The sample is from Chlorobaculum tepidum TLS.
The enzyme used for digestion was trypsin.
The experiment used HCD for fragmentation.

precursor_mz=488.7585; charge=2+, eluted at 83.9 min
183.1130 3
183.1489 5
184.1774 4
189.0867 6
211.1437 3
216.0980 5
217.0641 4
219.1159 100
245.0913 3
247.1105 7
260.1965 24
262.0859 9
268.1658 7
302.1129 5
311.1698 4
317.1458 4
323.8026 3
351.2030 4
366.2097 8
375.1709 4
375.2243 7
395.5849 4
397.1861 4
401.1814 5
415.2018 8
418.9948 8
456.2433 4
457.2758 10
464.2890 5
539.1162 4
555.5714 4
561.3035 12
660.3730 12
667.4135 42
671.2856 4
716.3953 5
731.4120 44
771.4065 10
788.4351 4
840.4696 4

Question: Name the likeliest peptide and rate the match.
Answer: TSQVWDIK [0.99]

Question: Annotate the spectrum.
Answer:
189.0867  b2+
260.1965  y2+
317.1458  b3+
375.2243  y3+
561.3035  y4+
660.3730  y5+
771.4065  y6-NH3+
788.4351  y6+

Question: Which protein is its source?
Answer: ComA2 protein (comA2, Q8KCU2), residues 119 to 126.

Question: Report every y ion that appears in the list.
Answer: y2, y3, y4, y5 and y6.

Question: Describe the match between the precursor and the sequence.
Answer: The m/z calculates to 488.7585, so the error is -0.1 ppm.

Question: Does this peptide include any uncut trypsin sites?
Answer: Missed sites: 0.